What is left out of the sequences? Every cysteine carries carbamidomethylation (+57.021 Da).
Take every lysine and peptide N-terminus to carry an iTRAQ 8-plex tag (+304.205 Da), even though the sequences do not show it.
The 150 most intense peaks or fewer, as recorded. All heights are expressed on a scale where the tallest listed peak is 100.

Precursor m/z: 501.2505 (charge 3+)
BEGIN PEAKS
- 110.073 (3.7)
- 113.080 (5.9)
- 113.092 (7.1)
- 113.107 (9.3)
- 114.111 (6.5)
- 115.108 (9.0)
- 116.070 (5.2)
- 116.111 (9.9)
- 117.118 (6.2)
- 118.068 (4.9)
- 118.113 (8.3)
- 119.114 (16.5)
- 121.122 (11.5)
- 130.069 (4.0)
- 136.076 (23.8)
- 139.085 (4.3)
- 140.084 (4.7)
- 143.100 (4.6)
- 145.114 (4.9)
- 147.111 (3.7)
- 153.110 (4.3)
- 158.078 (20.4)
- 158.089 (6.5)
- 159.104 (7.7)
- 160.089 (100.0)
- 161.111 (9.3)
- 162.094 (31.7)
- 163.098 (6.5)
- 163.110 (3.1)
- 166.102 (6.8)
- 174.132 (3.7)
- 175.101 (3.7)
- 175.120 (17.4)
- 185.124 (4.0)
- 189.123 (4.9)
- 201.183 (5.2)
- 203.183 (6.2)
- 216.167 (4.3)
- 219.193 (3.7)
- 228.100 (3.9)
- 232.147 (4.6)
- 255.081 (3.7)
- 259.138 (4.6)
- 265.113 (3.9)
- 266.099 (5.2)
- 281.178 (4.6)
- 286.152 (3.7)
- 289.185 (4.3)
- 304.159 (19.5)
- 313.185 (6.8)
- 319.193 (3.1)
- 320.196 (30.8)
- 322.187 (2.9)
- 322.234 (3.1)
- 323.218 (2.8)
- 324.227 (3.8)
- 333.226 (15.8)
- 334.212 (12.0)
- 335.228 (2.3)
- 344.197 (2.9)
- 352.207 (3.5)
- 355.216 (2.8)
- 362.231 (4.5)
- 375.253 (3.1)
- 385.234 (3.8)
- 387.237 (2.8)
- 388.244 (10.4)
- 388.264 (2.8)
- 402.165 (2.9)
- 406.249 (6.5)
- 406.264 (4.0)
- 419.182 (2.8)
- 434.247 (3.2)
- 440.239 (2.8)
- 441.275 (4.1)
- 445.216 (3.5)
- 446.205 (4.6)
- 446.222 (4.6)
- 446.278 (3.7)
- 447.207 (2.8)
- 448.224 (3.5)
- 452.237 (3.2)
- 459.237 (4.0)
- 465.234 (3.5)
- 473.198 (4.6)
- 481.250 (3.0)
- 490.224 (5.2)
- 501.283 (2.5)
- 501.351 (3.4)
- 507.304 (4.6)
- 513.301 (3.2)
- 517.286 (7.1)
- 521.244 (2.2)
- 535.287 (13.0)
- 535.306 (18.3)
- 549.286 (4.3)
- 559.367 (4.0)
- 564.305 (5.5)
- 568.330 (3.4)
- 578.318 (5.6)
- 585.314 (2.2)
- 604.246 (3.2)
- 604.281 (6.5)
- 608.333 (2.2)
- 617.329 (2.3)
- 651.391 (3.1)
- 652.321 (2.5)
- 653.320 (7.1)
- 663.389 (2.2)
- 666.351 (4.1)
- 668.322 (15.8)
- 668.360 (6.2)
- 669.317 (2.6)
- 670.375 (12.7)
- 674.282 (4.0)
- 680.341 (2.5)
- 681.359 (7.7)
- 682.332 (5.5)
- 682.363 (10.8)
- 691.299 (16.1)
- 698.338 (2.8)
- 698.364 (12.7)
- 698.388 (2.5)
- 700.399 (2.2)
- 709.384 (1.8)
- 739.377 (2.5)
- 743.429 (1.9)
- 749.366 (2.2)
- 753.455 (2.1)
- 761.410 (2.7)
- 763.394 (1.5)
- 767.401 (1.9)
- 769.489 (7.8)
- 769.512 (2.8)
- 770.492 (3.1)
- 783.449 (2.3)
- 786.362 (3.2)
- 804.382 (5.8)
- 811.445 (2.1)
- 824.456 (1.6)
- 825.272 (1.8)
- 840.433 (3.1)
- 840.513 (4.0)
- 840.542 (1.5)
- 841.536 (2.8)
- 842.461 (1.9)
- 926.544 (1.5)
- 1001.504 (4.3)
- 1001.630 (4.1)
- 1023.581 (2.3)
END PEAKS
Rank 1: TEYLSNADER, confident, 99%
Calculated mass: 1500.7363 Da
Intensity explained: 27%
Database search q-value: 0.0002
Source protein: Cytoplasmic dynein 1 heavy chain 1 (Dync1h1, Q9JHU4)
Protein's organism: Mus musculus
Fragment assignments:
immonium Y	136.076
y2	304.159
b2	535.306
y1	175.120
reporter ion	119.114
y6	691.299
b3	698.364
a3	670.375
reporter ion	121.122
reporter ion	116.111
reporter ion	113.107
reporter ion	115.108
reporter ion	118.113
b2-H2O	517.286
reporter ion	114.111
reporter ion	117.118
y7	804.382
y4	490.224
y4-NH3	473.198
a2	507.304
b1	406.264
y6-NH3	674.282
y2-H2O	286.152
y7-H2O	786.362
y3-NH3	402.165
y3	419.182
b3-H2O	680.341
a4	783.449
b4	811.445

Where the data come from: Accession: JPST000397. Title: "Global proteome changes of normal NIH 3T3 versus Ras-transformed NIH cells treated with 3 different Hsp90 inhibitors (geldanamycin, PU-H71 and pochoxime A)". In terms of species, the sample is from Mus musculus. An isogenic pair of normal and Ras-transformed NIH-3T3 mouse fibroblasts was used to test how three chemically different Hsp90 inhibitors (geldanamycin, PU-H71, pochoxime A) change the proteome, and whether transformed cells are more sensitive. Cells were treated at IC25 doses or with DMSO for 24 h, and the eight conditions were multiplexed with iTRAQ 8-plex in three biological experiments, each fractionated before LC-MS/MS. The sample: material: cultured fibroblast cells; time: 24 h treatment; medium: DMEM with 10% fetal bovine serum; mixed in run: normal NIH-3T3 and Ras-transformed NIH-3T3 cells treated with vehicle (DMSO), geldanamycin, PU-H71 or pochoxime A. Digested with trypsin. Spectrometer: TripleTOF 5600.